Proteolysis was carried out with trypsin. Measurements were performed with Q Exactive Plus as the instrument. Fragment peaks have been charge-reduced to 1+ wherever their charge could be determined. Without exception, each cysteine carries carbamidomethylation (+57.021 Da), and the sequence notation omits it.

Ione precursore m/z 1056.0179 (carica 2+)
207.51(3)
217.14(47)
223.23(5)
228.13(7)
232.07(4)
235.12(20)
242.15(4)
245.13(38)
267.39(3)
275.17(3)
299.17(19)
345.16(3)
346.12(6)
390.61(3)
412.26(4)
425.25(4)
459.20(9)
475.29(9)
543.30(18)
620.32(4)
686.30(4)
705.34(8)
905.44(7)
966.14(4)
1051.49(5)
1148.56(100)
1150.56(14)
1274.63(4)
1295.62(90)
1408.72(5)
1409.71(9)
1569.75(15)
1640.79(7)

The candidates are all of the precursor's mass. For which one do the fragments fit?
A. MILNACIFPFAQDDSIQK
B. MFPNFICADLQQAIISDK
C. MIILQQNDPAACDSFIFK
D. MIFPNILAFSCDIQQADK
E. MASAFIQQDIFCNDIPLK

Best fit: A
Number of matched b and y ions: 9 for A, 0 for B, 1 for C, 1 for D and 0 for E.

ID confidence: 99%
Ions assigned:
mz,ion
275.17,y2
475.29,y4
705.34,y6
1051.49,y9
1148.56,y10
1295.62,y11
1408.72,y12
245.13,b2
543.30,b5
686.30,b6-NH3
217.14,a2
228.13,int(LN)
232.07,int(AC)
242.15,int(IQ)
299.17,int(LNA)
345.16,int(ACI)
346.12,int(NAC)
459.20,int(LNAC)